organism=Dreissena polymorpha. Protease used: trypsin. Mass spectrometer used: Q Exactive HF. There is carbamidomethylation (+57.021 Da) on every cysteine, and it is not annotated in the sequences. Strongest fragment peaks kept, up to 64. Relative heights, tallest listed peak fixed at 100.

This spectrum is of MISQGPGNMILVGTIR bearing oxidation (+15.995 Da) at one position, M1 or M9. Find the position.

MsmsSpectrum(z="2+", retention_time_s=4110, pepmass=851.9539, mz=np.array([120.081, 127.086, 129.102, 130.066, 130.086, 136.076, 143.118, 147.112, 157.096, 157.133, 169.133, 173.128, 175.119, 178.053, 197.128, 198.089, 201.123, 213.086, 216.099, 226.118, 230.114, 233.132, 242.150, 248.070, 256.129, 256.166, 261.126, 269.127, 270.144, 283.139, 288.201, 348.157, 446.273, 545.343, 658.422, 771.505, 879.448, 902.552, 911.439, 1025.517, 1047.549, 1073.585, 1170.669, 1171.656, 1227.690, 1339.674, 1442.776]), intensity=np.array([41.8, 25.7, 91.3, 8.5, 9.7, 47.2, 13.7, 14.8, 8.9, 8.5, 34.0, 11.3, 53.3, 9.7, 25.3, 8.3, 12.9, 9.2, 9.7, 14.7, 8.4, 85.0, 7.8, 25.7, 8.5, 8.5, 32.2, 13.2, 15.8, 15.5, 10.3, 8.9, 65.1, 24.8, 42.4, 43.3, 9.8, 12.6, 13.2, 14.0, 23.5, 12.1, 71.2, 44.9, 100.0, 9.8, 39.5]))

Fits M1, not M9: y(11) at 1170.669, y(12) at 1227.690 and y(14) at 1442.776. With the modification at M1, the peptide reads M[Oxidation]ISQGPGNMILVGTIR.

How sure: 0.99
Peak assignments:
- 175.119: y(1) +R
- 288.201: y(2) +I
- 446.273: y(4) +GT
- 545.343: y(5) +V
- 658.422: y(6) +L
- 771.505: y(7) +I
- 902.552: y(8) +M
- 1170.669: y(11) +PGN
- 1227.690: y(12) +G
- 1442.776: y(14) +SQ
- 261.126: b(2) +M[Oxidation]I
- 348.157: b(3) +S
- 197.128: b(2)-64
- 233.132: a(2)
- 129.102: int(VG-28)
- 157.096: int(VG)
- 173.128: int(IS-28)
- 198.089: int(SQ-18)
- 201.123: int(IS)
- 216.099: int(SQ)
- 283.139: int(QGP)